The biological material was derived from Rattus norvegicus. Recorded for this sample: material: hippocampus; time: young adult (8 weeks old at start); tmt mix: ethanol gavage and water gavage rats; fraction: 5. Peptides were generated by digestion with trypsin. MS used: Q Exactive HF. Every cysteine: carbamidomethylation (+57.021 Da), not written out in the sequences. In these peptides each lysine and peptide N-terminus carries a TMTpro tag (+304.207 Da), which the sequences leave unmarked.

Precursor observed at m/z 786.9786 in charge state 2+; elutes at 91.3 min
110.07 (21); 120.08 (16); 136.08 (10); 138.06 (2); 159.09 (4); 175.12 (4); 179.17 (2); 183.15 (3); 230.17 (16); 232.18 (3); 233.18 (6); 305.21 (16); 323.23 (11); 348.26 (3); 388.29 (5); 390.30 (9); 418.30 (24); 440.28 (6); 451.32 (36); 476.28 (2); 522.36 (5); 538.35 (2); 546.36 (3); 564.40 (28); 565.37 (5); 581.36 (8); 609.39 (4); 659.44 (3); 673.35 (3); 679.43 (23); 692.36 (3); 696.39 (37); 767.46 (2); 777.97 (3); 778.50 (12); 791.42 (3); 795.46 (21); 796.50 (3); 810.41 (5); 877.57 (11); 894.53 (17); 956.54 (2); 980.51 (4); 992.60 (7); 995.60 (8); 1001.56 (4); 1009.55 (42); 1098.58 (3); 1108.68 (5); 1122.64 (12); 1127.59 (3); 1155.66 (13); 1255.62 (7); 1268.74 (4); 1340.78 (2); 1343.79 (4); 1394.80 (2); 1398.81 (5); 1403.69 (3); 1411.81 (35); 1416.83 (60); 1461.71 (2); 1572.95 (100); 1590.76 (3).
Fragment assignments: 451.32 (y1 +K); 564.40 (y2 +I); 679.43 (y3 +D); 778.50 (y4 +V); 877.57 (y5 +V); 992.60 (y6 +D); 1155.66 (y7 +Y); 418.30 (b1 +L); 581.36 (b2 +Y); 696.39 (b3 +D); 795.46 (b4 +V); 894.53 (b5 +V); 1009.55 (b6 +D); 1122.64 (b7 +I); 390.30 (a1); 767.46 (a4); 777.97 (parent-H2O^2); 1572.95 (parent); 136.08 (Imm-Y); 305.21 (whole tag)
Putative IDs: {"LYDVVDIK": "99%"}
Calculated mass: 1571.9420 Da | Error: +0.4 ppm | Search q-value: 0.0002 | Protein match: Ganglioside-induced differentiation-associated-protein 2 (Gdap2, Q66H63) | Species: Rattus norvegicus | Precursor neutral mass: 1571.943 Da | Residues whose order the peaks leave open: none